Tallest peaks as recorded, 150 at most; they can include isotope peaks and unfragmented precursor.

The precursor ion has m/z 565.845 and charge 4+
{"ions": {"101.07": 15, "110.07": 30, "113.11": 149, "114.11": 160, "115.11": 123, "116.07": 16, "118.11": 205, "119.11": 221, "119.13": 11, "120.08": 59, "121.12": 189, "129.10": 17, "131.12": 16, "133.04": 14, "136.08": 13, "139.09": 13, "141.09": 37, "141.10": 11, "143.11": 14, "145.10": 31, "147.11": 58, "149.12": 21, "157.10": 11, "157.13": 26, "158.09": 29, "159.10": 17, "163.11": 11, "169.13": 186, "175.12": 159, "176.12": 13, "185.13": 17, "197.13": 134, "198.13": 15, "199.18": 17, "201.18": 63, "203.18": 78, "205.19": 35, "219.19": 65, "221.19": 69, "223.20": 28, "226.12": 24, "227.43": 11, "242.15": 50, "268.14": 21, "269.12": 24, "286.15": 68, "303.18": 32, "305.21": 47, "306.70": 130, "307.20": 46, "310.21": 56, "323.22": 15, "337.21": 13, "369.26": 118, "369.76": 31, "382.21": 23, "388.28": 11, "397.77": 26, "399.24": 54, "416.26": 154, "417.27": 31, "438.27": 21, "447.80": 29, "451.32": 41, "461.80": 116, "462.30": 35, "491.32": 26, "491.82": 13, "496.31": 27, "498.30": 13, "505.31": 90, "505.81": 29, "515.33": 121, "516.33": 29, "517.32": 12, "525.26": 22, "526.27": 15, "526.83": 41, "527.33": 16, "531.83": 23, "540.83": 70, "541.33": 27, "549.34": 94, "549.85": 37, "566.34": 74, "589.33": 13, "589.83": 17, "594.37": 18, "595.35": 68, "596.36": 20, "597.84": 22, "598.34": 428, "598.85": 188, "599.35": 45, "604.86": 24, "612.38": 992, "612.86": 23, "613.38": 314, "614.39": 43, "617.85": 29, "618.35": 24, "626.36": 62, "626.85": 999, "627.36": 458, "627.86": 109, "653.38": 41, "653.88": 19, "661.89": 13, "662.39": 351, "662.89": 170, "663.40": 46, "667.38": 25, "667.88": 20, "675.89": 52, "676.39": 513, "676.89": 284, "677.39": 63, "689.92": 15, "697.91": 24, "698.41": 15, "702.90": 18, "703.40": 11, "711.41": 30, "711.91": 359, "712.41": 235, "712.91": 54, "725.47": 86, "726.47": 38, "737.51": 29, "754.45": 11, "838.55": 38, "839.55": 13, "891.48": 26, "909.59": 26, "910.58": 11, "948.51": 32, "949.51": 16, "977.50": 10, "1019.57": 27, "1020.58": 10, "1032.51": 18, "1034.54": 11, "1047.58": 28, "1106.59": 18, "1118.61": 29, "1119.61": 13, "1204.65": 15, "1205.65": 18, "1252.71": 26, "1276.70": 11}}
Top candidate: (itraq8)-K(itraq8)GQSADGVAIIPVLQR - 99%
Mods: an iTRAQ 8-plex tag on the N-terminus and an iTRAQ 8-plex tag on K1
Molecular formula: C86[13C]14H174N28[15N]2O28
Matched intensity: 77%
Bonds covered: 15 of 15
Measured neutral mass: 2259.351 Da
Fragment ions: 101.07 is immonium Q, 113.11 is reporter, 114.11 is reporter, 115.11 is reporter, 118.11 is reporter, 119.11 is reporter, 121.12 is reporter, 129.10 is int(GV-CO), 157.10 is int(GV), 157.13 is int(AI-CO), 158.09 is y1-NH3, 169.13 is int(PV-CO), 175.12 is y1, 176.12 is y1 13C, 185.13 is int(AI), 197.13 is int(PV), 198.13 is int(PV) 13C, 242.15 is int(LQ), 286.15 is y2-NH3, 303.18 is y2, 306.70 is y5^2, 307.20 is y5^2 13C, 310.21 is int(IPV), 369.26 is b1^2, 369.76 is b1^2 13C, 397.77 is b2^2, 399.24 is y3-NH3, 416.26 is y3, 417.27 is y3 13C, 438.27 is int(PVLQ), 461.80 is b3^2, 462.30 is b3^2 13C, 496.31 is b4-H2O^2, 498.30 is y4-NH3, 505.31 is b4^2, 505.81 is b4^2 13C, 515.33 is y4, 516.33 is y4 13C, 531.83 is b5-H2O^2, 540.83 is b5^2, 541.33 is b5^2 13C, 589.33 is b6-H2O^2, 589.83 is b6-NH3^2, 595.35 is y5-NH3, 596.36 is y5-NH3 13C, 598.34 is b6^2, 598.85 is b6^2 13C, 599.35 is b6^2 13C2, 612.38 is y5, 613.38 is y5 13C, 614.39 is y5 13C2, 617.85 is b7-H2O^2, 618.35 is b7-H2O^2 13C, 626.85 is b7^2, 627.36 is b7^2 13C, 627.86 is b7^2 13C2, 667.38 is b8-H2O^2, 667.88 is b8-H2O^2 13C, 676.39 is b8^2, 676.89 is b8^2 13C, 677.39 is b8^2 13C2, 702.90 is b9-H2O^2, 703.40 is b9-H2O^2 13C, 711.91 is b9^2, 712.41 is b9^2 13C, 712.91 is b9^2 13C2, 725.47 is y6, 726.47 is y6 13C, 737.51 is b1, 838.55 is y7, 839.55 is y7 13C, 909.59 is y8, 1252.71 is b7

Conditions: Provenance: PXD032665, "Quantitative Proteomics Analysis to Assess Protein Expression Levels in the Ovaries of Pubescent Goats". The sample was sourced from Capra hircus. Recorded for this sample: strain: Anhui white goat; material: ovary; itraq mix: prepubertal and pubertal ovaries. The sample was digested using trypsin. MS used: Q Exactive HF.